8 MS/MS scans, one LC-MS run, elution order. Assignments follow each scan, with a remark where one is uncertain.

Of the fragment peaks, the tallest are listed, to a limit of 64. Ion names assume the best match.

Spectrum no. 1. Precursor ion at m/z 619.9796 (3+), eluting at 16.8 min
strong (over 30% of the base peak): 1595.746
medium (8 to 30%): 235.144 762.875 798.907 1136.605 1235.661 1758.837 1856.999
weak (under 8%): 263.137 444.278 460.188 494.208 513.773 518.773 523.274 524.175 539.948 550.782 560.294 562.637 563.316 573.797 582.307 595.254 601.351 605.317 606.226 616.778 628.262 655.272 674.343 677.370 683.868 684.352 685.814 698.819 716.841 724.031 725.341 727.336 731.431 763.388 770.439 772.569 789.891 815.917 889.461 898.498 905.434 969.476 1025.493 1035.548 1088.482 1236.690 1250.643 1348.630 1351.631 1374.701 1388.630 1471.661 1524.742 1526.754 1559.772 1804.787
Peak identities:
235.144 → a2
263.137 → b2
444.278 → y4
460.188 → int AC(cam)EV
494.208 → b4
560.294 → y11-NH3(2+)
674.343 → y13-NH3(2+)
698.819 → b13-H2O(2+)
762.875 → y14(2+)
770.439 → y8
789.891 → y15-NH3(2+)
898.498 → y9
1035.548 → y10
1088.482 → b9
1136.605 → y11
1235.661 → y12
1524.742 → y14
1758.837 → y16
Interpretation: VYAC(cam)EVTHQGLSS(-h2o)PVTK, low; else VYAC(cam)EVTHQGLS(-h2o)SPVTK, low
These differ only in where the modification sits.

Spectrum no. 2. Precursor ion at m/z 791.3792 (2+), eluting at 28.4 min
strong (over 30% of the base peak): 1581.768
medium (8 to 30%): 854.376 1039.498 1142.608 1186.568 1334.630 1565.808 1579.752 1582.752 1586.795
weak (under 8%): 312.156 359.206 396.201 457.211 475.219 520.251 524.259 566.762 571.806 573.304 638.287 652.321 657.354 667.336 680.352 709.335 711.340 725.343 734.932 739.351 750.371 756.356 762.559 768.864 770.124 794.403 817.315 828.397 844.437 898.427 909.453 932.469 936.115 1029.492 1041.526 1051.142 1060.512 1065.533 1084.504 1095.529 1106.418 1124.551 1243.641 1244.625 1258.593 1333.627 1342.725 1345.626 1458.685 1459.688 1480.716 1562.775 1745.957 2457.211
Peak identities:
457.211 → b7-NH3(2+)
520.251 → y7(2+)
524.259 → y3
652.321 → y4
711.340 → b5-NH3
739.351 → y5
854.376 → y6
1039.498 → y7
1186.568 → y8
1333.627 → y9
1480.716 → y10
Interpretation: TFFFK(cam)DSQYWR, medium

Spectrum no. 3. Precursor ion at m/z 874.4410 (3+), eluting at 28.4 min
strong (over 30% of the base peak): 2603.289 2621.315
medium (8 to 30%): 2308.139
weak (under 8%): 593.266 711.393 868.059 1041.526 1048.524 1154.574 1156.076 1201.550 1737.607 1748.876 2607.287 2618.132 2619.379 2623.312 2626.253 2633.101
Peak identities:
1048.524 → y19(2+)
1154.574 → y21(2+)
1201.550 → b10
2308.139 → y21
2621.315 → prec
Interpretation: (cam)-QKPDGVFQEDAPVIHQEMIGGLR, very low; else QK(cam)PDGVFQEDAPVIHQEMIGGLR, very low
These differ only in where the modification sits.

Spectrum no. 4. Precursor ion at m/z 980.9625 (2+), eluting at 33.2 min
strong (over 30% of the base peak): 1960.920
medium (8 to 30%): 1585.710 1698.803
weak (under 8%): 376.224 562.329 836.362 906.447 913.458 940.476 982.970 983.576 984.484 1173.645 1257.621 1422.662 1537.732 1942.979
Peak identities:
376.224 → y3
906.447 → b7
1422.662 → b11
1585.710 → b12
1698.803 → b13
1960.920 → prec
Interpretation: FFTREPQDTYHYLPF, fairly high

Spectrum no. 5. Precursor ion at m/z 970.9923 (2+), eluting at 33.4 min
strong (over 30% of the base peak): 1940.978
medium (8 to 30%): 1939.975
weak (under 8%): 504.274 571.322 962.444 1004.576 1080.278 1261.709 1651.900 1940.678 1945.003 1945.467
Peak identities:
1004.576 → y9
1261.709 → y11
1651.900 → y14
1940.978 → prec
Interpretation: SSDFWGEKPNLSYIIGK, low

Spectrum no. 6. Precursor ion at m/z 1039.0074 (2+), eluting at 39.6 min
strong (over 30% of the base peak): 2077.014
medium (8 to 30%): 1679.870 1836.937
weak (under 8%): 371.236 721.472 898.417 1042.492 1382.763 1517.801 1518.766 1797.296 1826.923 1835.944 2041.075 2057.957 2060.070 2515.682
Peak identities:
371.236 → y3
1679.870 → y13
1826.923 → y14
2077.014 → prec
Interpretation: SYFPESW(diox)LWEVHLVPR, very low; else SYFPESWLW(diox)EVHLVPR, very low
These differ only in where the modification sits.

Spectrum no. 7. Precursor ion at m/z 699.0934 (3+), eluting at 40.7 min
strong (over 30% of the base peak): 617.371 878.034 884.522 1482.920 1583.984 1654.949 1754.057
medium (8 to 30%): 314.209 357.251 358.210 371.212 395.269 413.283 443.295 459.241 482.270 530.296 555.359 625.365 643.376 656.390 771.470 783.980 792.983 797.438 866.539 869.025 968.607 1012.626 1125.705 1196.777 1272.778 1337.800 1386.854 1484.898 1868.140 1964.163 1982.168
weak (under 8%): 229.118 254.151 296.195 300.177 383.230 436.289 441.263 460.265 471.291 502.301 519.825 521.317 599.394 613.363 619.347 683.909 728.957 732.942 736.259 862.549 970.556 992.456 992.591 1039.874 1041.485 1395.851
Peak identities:
229.118 → b2
314.209 → a3
357.251 → y3
383.230 → int ATPL
441.263 → b4
502.301 → y4-H2O
599.394 → int PLFLK
613.363 → b6
617.371 → y5
783.980 → y14-NH3(2+)
869.025 → y16-NH3(2+)
884.522 → y8
970.556 → b9
1012.626 → y9
1125.705 → y10
1272.778 → y11
1482.920 → y13
1583.984 → y14
1754.057 → y16
1964.163 → y18-H2O
1982.168 → y18
Interpretation: LN(deam)LVATPLFLKPGIPYPIK, fairly high

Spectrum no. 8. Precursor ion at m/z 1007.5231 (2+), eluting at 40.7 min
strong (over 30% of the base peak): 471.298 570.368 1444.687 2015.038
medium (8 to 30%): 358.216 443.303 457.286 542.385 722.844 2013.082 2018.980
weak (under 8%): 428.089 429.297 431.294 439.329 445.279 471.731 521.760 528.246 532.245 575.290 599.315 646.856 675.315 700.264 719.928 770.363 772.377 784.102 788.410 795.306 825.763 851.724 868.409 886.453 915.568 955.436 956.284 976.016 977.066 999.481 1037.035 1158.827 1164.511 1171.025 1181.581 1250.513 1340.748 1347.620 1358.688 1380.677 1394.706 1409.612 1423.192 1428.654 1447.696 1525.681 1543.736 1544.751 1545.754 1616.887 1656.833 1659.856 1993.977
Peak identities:
358.216 → b3
443.303 → a4
457.286 → int MIIV
471.298 → b4
528.246 → y4
570.368 → b5
675.315 → y5
722.844 → y12(2+)
772.377 → y13(2+)
788.410 → y6
1347.620 → y11
1380.677 → y12-CH4SO
1444.687 → y12
1543.736 → y13
1544.751 → y13+i
1656.833 → y14
Interpretation: LMIIVPTDTQNIFFM(ox)SK, fairly high

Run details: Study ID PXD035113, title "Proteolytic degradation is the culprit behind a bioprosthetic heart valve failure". Organism(s): Homo sapiens. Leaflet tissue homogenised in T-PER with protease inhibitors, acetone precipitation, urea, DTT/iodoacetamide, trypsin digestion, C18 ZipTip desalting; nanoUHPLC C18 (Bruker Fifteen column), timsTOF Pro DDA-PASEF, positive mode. Peptides were generated by digestion with trypsin.